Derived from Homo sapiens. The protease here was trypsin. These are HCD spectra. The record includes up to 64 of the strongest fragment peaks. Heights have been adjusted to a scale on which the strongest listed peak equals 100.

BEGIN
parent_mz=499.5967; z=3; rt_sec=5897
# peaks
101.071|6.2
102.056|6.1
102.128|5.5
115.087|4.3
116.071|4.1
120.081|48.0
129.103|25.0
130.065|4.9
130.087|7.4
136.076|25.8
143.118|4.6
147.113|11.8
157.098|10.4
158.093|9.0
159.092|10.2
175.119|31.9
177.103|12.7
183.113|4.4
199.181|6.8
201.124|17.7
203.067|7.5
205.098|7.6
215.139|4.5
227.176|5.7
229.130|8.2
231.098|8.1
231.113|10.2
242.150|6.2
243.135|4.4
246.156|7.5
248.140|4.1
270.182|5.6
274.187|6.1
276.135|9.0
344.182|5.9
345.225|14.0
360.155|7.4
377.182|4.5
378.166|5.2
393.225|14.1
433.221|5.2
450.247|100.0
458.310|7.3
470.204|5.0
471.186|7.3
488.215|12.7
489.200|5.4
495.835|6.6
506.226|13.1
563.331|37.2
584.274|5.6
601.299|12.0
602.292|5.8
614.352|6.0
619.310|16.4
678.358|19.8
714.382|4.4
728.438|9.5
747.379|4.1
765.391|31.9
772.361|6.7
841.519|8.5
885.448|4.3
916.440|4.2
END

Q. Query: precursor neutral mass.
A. 1495.768 Da, obtained as 3 × (m/z − 1.00728).

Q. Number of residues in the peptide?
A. 13 amino acid residues.

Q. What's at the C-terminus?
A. Arginine (R).

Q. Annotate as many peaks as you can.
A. a1 101.071 | imm E 102.056 | imm F 120.081 | y1-NH3 158.093 | y1 175.119 | GF-CO internal 177.103 | LS-H2O internal 183.113 | LL-CO internal 199.181 | LS internal 201.124 | SD internal 203.067 | GF internal 205.098 | EL-CO internal 215.139 | LL internal 227.176 | y2-NH3 229.130 | TE internal 231.098 | EL internal 243.135 | y2 246.156 | a2 248.140 | b2 276.135 | TEL internal 344.182 | b3-NH3 360.155 | b3 377.182 | FTE internal 378.166 | y3 393.225 | y4-NH3 433.221 | y4 450.247 | b4-H2O 488.215 | b4-NH3 489.200 | b4 506.226 | y5 563.331 | b5-H2O 601.299 | b5 619.310 | y6 678.358 | b6-H2O 714.382 | y7-H2O 747.379 | y7 765.391 | b8-H2O 916.440

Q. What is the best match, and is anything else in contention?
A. QFTELLSDIGFAR, probability 99%

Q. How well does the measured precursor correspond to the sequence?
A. Theoretical m/z 499.5963; mass error +0.8 ppm.

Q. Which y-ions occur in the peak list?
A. y1, y2, y3, y4, y5, y6 and y7.

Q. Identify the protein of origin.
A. Putative ATP-dependent RNA helicase DHX57 (DHX57, Q6P158), residues 1165 to 1177.